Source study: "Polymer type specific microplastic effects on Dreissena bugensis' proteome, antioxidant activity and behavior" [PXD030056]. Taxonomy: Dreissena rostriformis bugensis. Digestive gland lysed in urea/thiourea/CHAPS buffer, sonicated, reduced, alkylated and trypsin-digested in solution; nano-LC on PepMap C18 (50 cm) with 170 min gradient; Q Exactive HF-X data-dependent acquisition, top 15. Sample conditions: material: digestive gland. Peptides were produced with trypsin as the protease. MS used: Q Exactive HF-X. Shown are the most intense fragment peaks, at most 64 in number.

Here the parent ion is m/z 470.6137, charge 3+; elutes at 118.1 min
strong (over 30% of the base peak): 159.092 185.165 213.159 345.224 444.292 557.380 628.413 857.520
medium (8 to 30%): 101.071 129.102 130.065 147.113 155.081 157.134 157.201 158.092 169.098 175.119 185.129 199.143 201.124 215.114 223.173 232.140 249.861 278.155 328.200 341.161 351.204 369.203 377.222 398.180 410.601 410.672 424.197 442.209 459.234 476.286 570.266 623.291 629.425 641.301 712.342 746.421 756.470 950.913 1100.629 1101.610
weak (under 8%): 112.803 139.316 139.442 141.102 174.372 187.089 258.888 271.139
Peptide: LVPGWTQAIVIGR
Match probability: 99%
Modified residues: none | Calculated mass: 1408.8191 Da | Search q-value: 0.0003 | Protein: Isocitrate dehydrogenase [NADP] (DPMN_020982, A0A9D4NM55) | Protein positions: 158-170 | Neutral mass: 1408.819 Da
Annotation: 101.071 (Q immonium), 155.081 (int PG), 157.134 (int AI-CO), 158.092 (y1-NH3), 159.092 (W immonium), 175.119 (y1), 185.129 (int AI), 185.165 (a2), 213.159 (b2), 215.114 (y2-NH3), 232.140 (y2), 328.200 (y3-NH3), 341.161 (int PGW), 345.224 (y3), 442.209 (int PGWT), 444.292 (y4), 557.380 (y5), 570.266 (int PGWTQ), 628.413 (y6), 641.301 (int PGWTQA), 756.470 (y7), 857.520 (y8), 1100.629 (y10)